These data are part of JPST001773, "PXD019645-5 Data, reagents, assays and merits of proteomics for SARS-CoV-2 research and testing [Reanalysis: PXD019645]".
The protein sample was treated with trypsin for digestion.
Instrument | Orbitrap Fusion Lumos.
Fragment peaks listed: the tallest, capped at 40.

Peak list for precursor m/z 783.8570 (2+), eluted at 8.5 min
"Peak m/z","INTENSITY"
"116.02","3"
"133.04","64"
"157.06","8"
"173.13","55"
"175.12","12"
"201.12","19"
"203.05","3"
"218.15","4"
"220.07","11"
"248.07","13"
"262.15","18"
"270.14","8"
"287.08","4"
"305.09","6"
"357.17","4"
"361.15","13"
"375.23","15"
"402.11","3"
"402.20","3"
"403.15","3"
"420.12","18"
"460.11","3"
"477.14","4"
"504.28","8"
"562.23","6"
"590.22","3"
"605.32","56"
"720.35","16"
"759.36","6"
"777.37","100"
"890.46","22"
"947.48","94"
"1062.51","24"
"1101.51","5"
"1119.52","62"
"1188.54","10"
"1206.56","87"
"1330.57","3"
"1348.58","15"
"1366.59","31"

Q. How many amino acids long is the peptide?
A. 15 amino acid residues.

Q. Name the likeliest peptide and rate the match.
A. SLC[Carbamidomethyl]SGDGLGDTEISR [99%]

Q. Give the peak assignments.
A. 175.12 y1, 262.15 y2, 375.23 y3, 504.28 y4, 605.32 y5, 720.35 y6, 777.37 y7, 890.46 y8, 947.48 y9, 1062.51 y10, 1119.52 y11, 1206.56 y12, 1366.59 y13, 201.12 b2, 361.15 b3, 759.36 y7-H2O, 1101.51 y11-H2O, 1188.54 y12-H2O, 1348.58 y13-H2O, 173.13 a2, 220.07 internal-C[Carbamidomethyl]S-CO, 248.07 internal-C[Carbamidomethyl]S, 287.08 internal-C[Carbamidomethyl]SG-H2O, 305.09 internal-C[Carbamidomethyl]SG, 403.15 internal-GDTE, 420.12 internal-C[Carbamidomethyl]SGD, 133.04 immonium C(cam)

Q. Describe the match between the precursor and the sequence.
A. The calculated m/z is 783.8569, so the error is +0.2 ppm.

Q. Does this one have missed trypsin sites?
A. Zero missed sites.